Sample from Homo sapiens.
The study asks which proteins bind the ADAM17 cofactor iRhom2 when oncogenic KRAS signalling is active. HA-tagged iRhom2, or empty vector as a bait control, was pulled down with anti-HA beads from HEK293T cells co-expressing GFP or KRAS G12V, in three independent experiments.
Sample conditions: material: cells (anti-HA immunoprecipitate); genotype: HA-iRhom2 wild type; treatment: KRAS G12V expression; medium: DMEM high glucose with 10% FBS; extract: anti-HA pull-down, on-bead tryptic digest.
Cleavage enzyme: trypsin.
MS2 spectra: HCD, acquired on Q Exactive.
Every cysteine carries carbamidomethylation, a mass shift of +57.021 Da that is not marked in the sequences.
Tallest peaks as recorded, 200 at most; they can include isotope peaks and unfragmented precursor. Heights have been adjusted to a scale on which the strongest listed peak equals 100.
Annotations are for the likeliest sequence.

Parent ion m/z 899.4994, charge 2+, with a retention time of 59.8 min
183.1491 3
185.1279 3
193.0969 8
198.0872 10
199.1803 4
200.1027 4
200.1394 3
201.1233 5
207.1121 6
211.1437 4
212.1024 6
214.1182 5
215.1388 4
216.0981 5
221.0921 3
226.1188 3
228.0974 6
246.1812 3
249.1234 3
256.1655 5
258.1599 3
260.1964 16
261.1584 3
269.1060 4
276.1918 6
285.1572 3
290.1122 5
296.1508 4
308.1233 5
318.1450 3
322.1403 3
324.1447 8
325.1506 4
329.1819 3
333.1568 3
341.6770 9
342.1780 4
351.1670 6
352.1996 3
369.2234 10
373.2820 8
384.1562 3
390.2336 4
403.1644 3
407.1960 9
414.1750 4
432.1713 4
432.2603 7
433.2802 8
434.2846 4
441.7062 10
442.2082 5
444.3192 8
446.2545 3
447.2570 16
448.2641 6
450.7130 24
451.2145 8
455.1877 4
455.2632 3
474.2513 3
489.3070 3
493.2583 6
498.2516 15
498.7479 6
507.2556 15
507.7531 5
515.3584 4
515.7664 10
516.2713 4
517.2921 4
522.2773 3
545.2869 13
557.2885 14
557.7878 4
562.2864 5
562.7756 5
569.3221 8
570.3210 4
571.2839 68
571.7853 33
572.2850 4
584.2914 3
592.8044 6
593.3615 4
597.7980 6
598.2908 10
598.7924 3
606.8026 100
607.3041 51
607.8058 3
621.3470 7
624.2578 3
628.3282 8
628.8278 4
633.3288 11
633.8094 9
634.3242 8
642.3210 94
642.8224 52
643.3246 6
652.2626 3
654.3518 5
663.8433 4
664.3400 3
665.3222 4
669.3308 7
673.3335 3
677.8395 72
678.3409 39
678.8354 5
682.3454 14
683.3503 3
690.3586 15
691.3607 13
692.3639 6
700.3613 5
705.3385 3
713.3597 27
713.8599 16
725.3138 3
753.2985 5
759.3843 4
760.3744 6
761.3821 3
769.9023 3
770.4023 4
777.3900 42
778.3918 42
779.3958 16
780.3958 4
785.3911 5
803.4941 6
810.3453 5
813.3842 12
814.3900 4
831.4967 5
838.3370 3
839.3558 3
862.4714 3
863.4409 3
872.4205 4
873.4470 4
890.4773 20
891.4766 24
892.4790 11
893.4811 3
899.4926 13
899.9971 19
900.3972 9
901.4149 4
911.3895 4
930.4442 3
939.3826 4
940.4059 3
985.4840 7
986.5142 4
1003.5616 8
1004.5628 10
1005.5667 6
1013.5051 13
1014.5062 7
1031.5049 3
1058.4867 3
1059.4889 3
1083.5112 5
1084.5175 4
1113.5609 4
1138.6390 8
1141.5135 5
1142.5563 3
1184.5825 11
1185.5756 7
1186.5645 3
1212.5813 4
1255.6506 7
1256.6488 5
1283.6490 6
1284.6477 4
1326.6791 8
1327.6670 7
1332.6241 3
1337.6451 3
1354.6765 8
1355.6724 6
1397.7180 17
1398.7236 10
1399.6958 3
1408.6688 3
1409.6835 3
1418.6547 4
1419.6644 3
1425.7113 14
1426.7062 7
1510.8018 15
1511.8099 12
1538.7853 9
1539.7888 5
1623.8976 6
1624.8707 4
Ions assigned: 260.1964 (y2+ +LK), 373.2820 (y3+ +L), 444.3192 (y4+ +A), 515.3584 (y5+ +A), 474.2513 (b4+), 545.2869 (b5+ +A), 682.3454 (b6+ +H), 813.3842 (b7+ +M), 450.7130 (b8++ +S), 1013.5051 (b9+ +L), 507.2556 (b9++), 571.2839 (b10++ +Q), 606.8026 (b11++ +A), 642.3210 (b12++ +A), 1354.6765 (b13+ +A), 677.8395 (b13++), 1425.7113 (b14+ +A), 713.3597 (b14++), 1538.7853 (b15+ +L), 769.9023 (b15++), 1624.8707 (y16-NH3+), 665.3222 (b6-NH3+), 441.7062 (b8-H2O++), 498.2516 (b9-H2O++), 562.7756 (b10-NH3++), 597.7980 (b11-H2O++), 598.2908 (b11-NH3++), 633.8094 (b12-NH3++), 1337.6451 (b13-NH3+), 669.3308 (b13-NH3++), 446.2545 (a4+), 517.2921 (a5+), 654.3518 (a6+), 785.3911 (a7+), 1326.6791 (a13+), 1397.7180 (a14+), 1510.8018 (a15+), 899.4926 (parent++), 185.1279 (internal-AL), 200.1027 (internal-QA), 201.1233 (internal-SL), 214.1182 (internal-AAA), 256.1655 (internal-AAL), 269.1060 (internal-HM), 285.1572 (internal-AAAA), 329.1819 (internal-SLQ), 342.1780 (internal-QAAA), 442.2082 (b8-H2O++ isotope), 451.2145 (b8++ isotope), 507.7531 (b9++ isotope), 571.7853 (b10++ isotope), 572.2850 (b10++ 2nd isotope), 598.7924 (b11-NH3++ isotope), 607.3041 (b11++ isotope), 607.8058 (b11++ 2nd isotope), 642.8224 (b12++ isotope), 643.3246 (b12++ 2nd isotope), 678.3409 (b13++ isotope), 683.3503 (b6+ isotope), 713.8599 (b14++ isotope), 770.4023 (b15++ isotope), 814.3900 (b7+ isotope), 899.9971 (parent++ isotope), 1014.5062 (b9+ isotope), 1355.6724 (b13+ isotope), 1398.7236 (a14+ isotope), 1426.7062 (b14+ isotope), 1511.8099 (a15+ isotope), 1539.7888 (b15+ isotope)
Best match: RMSVAHMSLQAAAALLK
Probability: 99%
Modified residues: none
Chemical formula: C77H136N24O21S2
Calculated monoisotopic mass: 1796.9753 Da
Precursor error: +5.0 ppm
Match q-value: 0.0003
Protein: Inactive rhomboid protein 2 (RHBDF2, Q6PJF5)
Location: 237-253
Taxon: Homo sapiens